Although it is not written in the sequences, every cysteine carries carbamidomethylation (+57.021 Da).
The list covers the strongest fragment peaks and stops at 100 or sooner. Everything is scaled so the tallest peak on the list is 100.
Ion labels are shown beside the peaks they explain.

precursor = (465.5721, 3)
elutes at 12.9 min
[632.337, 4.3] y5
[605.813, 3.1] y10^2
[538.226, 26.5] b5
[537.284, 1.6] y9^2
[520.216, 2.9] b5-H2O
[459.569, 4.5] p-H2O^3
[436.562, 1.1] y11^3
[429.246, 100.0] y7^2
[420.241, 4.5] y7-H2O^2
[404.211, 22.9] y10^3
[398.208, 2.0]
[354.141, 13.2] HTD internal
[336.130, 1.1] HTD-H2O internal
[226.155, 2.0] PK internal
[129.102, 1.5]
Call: SPHTDPKTNLER, probability 90%
Molecular formula: C58H95N19O21 | Calculated monoisotopic mass: 1393.6950 Da | Observed mass: 1393.694 Da | Residues whose order the peaks leave open: T4-D5, P6-K7, T8-R12

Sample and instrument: Recorded for this sample: run type: standard. These are HCD spectra. The peptides are synthetic standards.